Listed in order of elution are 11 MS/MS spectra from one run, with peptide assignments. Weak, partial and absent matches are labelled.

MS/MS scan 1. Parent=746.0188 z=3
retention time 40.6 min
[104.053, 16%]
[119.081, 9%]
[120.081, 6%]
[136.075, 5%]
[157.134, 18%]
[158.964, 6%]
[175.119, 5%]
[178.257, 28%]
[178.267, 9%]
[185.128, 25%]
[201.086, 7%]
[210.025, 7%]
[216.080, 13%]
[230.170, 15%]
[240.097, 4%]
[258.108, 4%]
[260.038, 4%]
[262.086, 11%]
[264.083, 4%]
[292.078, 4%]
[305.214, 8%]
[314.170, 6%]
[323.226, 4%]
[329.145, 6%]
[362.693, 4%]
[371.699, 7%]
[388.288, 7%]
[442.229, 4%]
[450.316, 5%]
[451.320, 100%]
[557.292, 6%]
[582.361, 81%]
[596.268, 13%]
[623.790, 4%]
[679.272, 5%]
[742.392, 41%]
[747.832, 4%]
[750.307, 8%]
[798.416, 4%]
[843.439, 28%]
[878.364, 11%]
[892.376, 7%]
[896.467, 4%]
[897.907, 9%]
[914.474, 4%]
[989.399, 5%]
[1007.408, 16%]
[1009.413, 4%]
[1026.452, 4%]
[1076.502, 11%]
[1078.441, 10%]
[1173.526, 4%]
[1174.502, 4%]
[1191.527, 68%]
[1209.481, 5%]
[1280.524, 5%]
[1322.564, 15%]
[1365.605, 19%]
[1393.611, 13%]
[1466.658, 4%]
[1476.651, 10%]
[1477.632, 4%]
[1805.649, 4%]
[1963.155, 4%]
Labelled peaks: 104.053 (Imm-M), 136.075 (Imm-Y), 157.134 (a2), 185.128 (b2), 201.086 (int. AE), 240.097 (int. EQ-H2O), 258.108 (int. EQ), 262.086 (int. TC(cam)), 264.083 (int. C(cam)M-CO), 292.078 (int. C(cam)M), 305.214 (tag ion), 314.170 (b3), 329.145 (int. AEQ), 371.699 (y3^2), 442.229 (b4), 451.320 (y1), 582.361 (y2), 596.268 (b10^2), 742.392 (y3), 747.832 (b13^2), 798.416 (b7), 843.439 (y4), 896.467 (y5-H2O), 897.907 (y12^2), 914.474 (y5), 1026.452 (y14^2), 1076.502 (b9), 1173.526 (b10-H2O), 1174.502 (b10-NH3), 1191.527 (b10), 1322.564 (b11), 1365.605 (a12), 1393.611 (b12), 1476.651 (b13-H2O), 1477.632 (b13-NH3)
Call: LAEQAERYDDMATC(cam)MK(tmtpro)
Estimated confidence: confident

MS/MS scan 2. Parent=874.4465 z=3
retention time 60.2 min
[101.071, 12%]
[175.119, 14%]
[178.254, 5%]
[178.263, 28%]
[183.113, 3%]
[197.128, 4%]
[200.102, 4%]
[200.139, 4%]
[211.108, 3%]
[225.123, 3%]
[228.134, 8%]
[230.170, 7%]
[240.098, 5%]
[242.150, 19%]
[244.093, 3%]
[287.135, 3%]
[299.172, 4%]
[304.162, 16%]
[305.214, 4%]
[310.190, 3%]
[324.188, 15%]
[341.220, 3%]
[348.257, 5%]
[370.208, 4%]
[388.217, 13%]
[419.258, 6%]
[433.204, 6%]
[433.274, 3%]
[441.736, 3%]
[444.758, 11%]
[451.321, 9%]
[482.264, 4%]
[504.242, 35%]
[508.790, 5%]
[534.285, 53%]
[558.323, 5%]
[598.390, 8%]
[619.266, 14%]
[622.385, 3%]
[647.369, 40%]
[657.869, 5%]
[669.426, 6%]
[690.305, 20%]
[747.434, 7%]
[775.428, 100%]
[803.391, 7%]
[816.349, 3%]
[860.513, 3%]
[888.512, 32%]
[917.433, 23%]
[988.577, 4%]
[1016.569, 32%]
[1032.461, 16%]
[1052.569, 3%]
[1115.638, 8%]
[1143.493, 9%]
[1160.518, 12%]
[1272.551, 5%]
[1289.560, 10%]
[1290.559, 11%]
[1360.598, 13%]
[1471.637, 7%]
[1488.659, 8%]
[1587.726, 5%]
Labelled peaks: 101.071 (Imm-Q), 175.119 (y1), 200.102 (int. QA), 200.139 (int. QV-CO), 228.134 (int. QV), 242.150 (int. LQ), 287.135 (y2-NH3), 299.172 (int. VQA), 304.162 (y2), 305.214 (tag ion), 341.220 (int. LQV), 370.208 (int. QLQ), 419.258 (b1), 433.204 (y3), 504.242 (y4), 534.285 (b2), 619.266 (y5), 647.369 (b3), 747.434 (a4), 775.428 (b4), 860.513 (a5), 888.512 (b5), 988.577 (a6), 1016.569 (b6), 1115.638 (b7)
Call: (tmtpro)-NDLQLQVQAESEN(deam)LLDAEER via the M+2 peak
Estimated confidence: tentative
Not ruled out: (tmtpro)-NDLQLQVQAESENLLDAEER via the M+3 peak [doubtful]
Either deamidation, or the instrument picked a heavier isotope.

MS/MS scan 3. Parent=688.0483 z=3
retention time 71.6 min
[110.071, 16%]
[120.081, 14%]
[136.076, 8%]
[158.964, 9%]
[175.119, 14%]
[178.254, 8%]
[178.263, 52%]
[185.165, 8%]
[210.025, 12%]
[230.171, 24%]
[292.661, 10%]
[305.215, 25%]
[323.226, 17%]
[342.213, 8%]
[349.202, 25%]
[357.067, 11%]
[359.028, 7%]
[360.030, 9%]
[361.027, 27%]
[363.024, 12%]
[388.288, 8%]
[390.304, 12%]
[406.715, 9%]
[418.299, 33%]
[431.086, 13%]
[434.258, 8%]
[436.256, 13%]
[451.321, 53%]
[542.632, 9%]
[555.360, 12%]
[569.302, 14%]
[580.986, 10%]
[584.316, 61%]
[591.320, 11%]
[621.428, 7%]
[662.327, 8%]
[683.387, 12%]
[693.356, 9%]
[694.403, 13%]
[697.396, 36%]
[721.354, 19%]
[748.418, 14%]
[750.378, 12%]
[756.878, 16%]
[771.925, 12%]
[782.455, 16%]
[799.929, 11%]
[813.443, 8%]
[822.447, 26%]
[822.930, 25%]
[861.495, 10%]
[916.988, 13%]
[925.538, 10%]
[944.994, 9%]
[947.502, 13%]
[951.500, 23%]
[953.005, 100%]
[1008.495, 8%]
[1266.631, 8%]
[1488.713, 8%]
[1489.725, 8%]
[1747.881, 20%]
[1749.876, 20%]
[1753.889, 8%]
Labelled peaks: 110.071 (Imm-H), 136.076 (Imm-Y), 305.215 (tag ion), 342.213 (b3^2), 390.304 (a1), 418.299 (b1), 451.321 (y1), 555.360 (b2), 569.302 (y7^2), 621.428 (y3), 721.354 (b9^2), 756.878 (b10^2), 822.930 (y11^2), 925.538 (b5), 1266.631 (y8)
Call: (tmtpro)-IHQIEYAMEAVK(tmtpro) and a sodium ion in place of a proton (+21.982 Da), position not fixed by the fragments
Estimated confidence: fairly confident

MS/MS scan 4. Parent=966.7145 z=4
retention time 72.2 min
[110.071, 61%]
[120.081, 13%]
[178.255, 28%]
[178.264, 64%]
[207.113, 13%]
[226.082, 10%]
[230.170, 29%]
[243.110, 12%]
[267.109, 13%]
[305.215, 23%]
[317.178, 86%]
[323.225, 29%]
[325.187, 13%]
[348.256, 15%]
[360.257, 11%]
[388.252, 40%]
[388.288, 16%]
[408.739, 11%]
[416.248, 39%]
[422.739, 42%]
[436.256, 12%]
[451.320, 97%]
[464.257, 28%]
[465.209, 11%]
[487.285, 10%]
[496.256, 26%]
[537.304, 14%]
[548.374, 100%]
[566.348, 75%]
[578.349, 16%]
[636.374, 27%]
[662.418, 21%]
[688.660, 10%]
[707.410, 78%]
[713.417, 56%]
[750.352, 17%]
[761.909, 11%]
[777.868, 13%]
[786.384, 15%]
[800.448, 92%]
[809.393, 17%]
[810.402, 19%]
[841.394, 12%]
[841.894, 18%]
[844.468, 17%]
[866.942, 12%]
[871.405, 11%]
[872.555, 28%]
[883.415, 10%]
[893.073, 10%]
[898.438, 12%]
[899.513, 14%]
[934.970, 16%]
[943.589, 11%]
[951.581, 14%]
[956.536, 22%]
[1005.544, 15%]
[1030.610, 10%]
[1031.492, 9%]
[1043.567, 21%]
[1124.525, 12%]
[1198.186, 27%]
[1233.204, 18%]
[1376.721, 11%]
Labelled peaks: 110.071 (Imm-H), 120.081 (Imm-F), 243.110 (int. NQ), 267.109 (int. HE), 305.215 (tag ion), 422.739 (b5^2), 436.256 (b1), 451.320 (y1), 496.256 (b6^2), 537.304 (b2), 566.348 (y2), 636.374 (b3), 707.410 (b4), 713.417 (y3), 800.448 (y4), 841.894 (b11^2), 844.468 (b5), 898.438 (b12^2), 899.513 (y5), 956.536 (y6), 1031.492 (b14^2), 1043.567 (y7), 1124.525 (b16^2)
Call: (tmtpro)-MTVAHM(ox)WFDN(deam)QIHEADTTENQSGVSFDK(tmtpro)
Estimated confidence: leaning
Not ruled out: (tmtpro)-MTVAHM(ox)WFDNQIHEADTTENQSGVSFDK(tmtpro) via the M+1 peak [doubtful]
Either deamidation, or the instrument picked a heavier isotope.

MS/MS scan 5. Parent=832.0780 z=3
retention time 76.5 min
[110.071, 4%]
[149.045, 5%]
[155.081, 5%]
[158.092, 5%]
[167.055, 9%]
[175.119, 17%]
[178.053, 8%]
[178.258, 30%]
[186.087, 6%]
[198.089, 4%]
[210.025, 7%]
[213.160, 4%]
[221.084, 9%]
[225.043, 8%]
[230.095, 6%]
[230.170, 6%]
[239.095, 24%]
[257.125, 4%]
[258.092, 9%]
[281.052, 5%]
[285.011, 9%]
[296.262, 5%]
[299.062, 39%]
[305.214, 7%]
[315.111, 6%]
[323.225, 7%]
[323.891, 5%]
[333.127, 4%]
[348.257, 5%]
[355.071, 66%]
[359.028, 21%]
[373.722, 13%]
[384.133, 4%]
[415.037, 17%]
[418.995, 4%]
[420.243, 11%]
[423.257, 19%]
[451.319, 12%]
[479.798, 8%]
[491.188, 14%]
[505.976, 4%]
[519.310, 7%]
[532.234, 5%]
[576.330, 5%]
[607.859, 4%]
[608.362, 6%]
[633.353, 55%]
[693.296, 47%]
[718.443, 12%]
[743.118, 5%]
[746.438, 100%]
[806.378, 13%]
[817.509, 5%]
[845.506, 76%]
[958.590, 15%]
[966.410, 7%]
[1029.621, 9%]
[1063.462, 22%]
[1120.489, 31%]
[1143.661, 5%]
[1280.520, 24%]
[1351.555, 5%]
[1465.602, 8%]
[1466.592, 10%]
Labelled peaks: 155.081 (int. GP), 158.092 (y1-NH3), 175.119 (y1), 186.087 (int. AN), 213.160 (int. IV), 230.095 (int. PC(cam)-CO), 257.125 (int. ANA), 258.092 (int. PC(cam)), 305.214 (tag ion), 315.111 (int. C(cam)GP), 420.243 (b1), 491.188 (y3-NH3), 519.310 (b2), 532.234 (y8^2), 576.330 (b3), 633.353 (b4), 693.296 (y5), 718.443 (a5), 746.438 (b5), 806.378 (y6), 817.509 (a6), 845.506 (b6), 958.590 (b7), 966.410 (y7), 1029.621 (b8), 1063.462 (y8), 1120.489 (y9), 1143.661 (b9), 1280.520 (y10), 1351.555 (y11), 1465.602 (y12)
Call: (tmtpro)-DVGGIVLANAC(cam)GPC(cam)IGQW(diox)DR
Estimated confidence: fairly confident

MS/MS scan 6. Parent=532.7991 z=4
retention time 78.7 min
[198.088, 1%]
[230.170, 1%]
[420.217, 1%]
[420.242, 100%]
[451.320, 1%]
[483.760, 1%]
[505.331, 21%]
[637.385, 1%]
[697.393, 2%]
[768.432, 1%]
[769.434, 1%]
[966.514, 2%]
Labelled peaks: 451.320 (y1), 637.385 (y3)
Call: VSHALAEGLGVIAC(cam)IGEK(tmtpro)
Estimated confidence: tentative

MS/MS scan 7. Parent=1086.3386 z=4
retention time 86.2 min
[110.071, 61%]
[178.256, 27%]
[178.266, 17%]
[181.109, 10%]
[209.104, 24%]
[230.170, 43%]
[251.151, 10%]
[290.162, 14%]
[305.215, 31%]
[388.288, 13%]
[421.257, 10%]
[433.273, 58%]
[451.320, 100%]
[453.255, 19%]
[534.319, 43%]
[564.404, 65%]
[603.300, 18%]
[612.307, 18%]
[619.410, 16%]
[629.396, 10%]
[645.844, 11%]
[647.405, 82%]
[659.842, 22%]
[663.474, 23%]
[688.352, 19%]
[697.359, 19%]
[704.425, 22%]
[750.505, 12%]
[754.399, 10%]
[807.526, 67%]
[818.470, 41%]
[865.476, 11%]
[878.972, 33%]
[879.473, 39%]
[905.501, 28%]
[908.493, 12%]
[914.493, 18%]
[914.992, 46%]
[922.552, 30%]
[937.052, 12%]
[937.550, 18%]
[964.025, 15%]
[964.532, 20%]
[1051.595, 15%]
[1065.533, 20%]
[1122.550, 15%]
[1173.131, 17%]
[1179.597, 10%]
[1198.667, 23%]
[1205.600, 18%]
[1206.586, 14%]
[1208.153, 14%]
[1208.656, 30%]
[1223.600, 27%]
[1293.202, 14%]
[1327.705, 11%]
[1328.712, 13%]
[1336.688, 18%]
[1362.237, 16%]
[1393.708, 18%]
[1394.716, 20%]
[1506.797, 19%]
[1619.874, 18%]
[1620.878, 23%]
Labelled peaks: 110.071 (Imm-H), 181.109 (int. HA-CO), 209.104 (int. HA), 251.151 (int. IH), 305.215 (tag ion), 421.257 (int. GLIH), 433.273 (b1), 451.320 (y1), 534.319 (b2), 564.404 (y2), 619.410 (a3), 629.396 (b3-H2O), 647.405 (b3), 663.474 (y3), 704.425 (b4), 750.505 (y4), 807.526 (y5), 818.470 (b5), 878.972 (b14^2), 879.473 (b14^2 M+1), 905.501 (b6), 914.493 (b15^2), 914.992 (b15^2 M+1), 922.552 (y6), 937.052 (y11^2), 937.550 (y11^2 M+1), 964.025 (b16^2), 964.532 (b16^2 M+1), 1051.595 (y7), 1065.533 (b7), 1122.550 (b8), 1198.667 (y8), 1205.600 (b9-H2O), 1208.153 (y16^2), 1208.656 (y16^2 M+1), 1223.600 (b9), 1293.202 (y18^2), 1327.705 (y9), 1328.712 (y9 M+1), 1336.688 (b10), 1393.708 (b11), 1394.716 (b11 M+1), 1506.797 (b12), 1619.874 (b13), 1620.878 (b13 M+1)
Call: (tmtpro)-QTIGNSC(cam)GTIGLIHAVANNQDK(tmtpro)LEFEDGSVLK(tmtpro) via the M+1 peak
Estimated confidence: doubtful
Not ruled out: (tmtpro)-QTIGNSC(cam)GTIGLIHAVAN(deam)NQDK(tmtpro)LEFEDGSVLK(tmtpro) [doubtful]; (tmtpro)-QTIGNSC(cam)GTIGLIHAVANN(deam)QDK(tmtpro)LEFEDGSVLK(tmtpro) [doubtful]; (tmtpro)-QTIGNSC(cam)GTIGLIHAVANNQ(deam)DK(tmtpro)LEFEDGSVLK(tmtpro) [doubtful]

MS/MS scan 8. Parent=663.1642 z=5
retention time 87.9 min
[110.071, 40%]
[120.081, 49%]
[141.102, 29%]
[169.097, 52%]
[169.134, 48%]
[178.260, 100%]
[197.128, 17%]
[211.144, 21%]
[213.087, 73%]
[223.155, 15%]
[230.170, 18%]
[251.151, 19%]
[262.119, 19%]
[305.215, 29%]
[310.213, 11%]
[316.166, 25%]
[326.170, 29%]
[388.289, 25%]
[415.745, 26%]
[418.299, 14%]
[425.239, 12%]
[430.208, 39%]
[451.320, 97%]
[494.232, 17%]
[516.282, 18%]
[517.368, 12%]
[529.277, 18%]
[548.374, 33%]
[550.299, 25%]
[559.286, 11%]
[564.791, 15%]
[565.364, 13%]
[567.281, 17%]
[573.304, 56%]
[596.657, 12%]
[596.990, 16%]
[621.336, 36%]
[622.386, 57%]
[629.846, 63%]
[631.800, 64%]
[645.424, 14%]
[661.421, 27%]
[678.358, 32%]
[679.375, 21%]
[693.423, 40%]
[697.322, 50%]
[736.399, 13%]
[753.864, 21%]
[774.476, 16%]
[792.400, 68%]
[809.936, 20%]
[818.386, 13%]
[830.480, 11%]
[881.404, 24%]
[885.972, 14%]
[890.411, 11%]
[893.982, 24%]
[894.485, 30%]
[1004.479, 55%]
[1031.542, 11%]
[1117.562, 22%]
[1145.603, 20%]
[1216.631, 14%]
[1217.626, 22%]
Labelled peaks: 110.071 (Imm-H), 120.081 (Imm-F), 141.102 (int. PA-CO), 169.097 (int. PA), 169.134 (int. PV-CO), 197.128 (int. PV), 211.144 (int. LP), 213.087 (int. PD), 223.155 (a2), 251.151 (b2), 262.119 (int. FN), 305.215 (tag ion), 310.213 (int. VLP), 316.166 (int. PAF), 326.170 (int. PDL), 415.745 (y5^2), 425.239 (int. PDLV), 430.208 (int. PAFN), 451.320 (y1), 494.232 (b10-NH3^2), 516.282 (y8^2), 529.277 (int. PAFNV), 550.299 (b5), 559.286 (b11^2), 564.791 (y9-NH3^2), 565.364 (y2), 573.304 (y9^2), 621.336 (b6), 622.386 (y3), 629.846 (y10^2), 678.358 (b7), 679.375 (y11^2), 693.423 (y4), 736.399 (y12^2), 792.400 (b8), 809.936 (y13^2), 830.480 (y5), 893.982 (y15^2), 894.485 (y15^2 M+1), 1004.479 (b10), 1117.562 (b11), 1145.603 (y9), 1216.631 (b12)
Call: HIADLAGNPDLVLPVPAFNVINGGSHAGNK(tmtpro)
Estimated confidence: confident

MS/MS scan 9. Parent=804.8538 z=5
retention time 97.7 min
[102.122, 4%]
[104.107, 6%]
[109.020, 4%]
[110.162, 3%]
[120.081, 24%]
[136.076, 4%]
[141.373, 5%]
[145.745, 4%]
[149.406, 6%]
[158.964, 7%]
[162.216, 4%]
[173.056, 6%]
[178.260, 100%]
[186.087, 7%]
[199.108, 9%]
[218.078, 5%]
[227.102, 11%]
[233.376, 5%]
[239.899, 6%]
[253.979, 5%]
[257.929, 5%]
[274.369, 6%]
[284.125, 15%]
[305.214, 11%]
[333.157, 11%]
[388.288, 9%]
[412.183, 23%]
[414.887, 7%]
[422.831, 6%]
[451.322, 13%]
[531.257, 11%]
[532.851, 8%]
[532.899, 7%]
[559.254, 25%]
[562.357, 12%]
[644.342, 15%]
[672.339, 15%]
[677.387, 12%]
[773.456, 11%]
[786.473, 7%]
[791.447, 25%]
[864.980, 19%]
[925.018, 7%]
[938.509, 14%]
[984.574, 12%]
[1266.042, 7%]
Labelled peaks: 120.081 (Imm-F), 136.076 (Imm-Y), 305.214 (tag ion), 451.322 (y1), 562.357 (b5^2), 677.387 (b7^2), 773.456 (y8^2), 786.473 (y4), 791.447 (b9^2), 864.980 (b10^2), 938.509 (b11^2), 984.574 (y6)
Call: (tmtpro)-VMK(tmtpro)GVDDLDFFIGDEAIEK(tmtpro)PTYATK(tmtpro) via the M+1 peak
Estimated confidence: fairly confident

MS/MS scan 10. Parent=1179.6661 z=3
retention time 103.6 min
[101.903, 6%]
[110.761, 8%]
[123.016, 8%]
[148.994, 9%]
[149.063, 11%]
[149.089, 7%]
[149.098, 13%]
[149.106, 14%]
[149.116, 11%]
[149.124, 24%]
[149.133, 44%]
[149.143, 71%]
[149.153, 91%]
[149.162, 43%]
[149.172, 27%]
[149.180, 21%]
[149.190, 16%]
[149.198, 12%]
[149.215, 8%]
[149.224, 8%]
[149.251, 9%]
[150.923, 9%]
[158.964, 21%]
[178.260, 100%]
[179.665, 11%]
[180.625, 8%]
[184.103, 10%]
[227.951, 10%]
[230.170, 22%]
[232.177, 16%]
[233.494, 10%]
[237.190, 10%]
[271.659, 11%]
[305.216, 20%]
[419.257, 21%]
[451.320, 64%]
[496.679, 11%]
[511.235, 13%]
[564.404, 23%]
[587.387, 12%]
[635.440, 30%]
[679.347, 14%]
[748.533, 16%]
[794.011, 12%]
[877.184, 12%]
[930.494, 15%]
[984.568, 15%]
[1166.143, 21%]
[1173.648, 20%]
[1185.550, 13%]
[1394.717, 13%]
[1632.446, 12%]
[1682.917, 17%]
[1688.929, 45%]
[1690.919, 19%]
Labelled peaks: 305.216 (tag ion), 419.257 (b1), 451.320 (y1), 564.404 (y2), 635.440 (y3), 679.347 (b3), 748.533 (y4), 984.568 (y14^2), 1166.143 (b14^2), 1173.648 (p-NH3^3), 1394.717 (b18^2)
Call: (tmtpro)-NMEQTIK(tmtpro)DLQHRLDEAEQIALK(tmtpro) via the M+1 peak
Estimated confidence: fairly confident

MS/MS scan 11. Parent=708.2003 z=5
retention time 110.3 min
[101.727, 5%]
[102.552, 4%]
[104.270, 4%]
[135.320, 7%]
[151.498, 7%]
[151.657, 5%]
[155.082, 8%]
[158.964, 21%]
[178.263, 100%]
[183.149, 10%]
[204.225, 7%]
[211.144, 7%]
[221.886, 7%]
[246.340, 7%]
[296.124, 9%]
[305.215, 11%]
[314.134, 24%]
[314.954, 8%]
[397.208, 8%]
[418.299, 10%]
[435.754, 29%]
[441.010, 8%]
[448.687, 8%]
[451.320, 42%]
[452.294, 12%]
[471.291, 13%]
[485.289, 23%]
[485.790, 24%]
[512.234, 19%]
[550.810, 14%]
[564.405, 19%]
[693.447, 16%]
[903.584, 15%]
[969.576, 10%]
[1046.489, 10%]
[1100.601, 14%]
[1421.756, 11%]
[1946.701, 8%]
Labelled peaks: 296.124 (int. PTD-H2O), 305.215 (tag ion), 314.134 (int. PTD), 397.208 (int. PGLE), 418.299 (b1), 435.754 (b5^2), 451.320 (y1), 452.294 (y5^2), 485.289 (b6^2), 485.790 (b6^2 M+1), 512.234 (int. PGLED), 550.810 (b7^2), 564.405 (y2), 693.447 (y3), 903.584 (y5), 969.576 (b6), 1100.601 (b7)
Call: (tmtpro)-IHISDVMPTDLPGLEDLGVQPTPLELK(tmtpro) via the M+1 peak
Estimated confidence: fairly confident

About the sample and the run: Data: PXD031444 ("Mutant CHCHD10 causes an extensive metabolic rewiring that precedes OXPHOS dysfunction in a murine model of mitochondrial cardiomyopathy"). Species sampled: Mus musculus. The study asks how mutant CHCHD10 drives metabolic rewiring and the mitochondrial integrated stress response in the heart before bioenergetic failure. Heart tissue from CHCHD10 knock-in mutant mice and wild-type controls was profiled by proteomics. Conditions of this sample: material: heart. The peptides result from digestion with trypsin. The mass spectrometer used was Orbitrap Fusion Lumos, with HCD as the fragmentation method.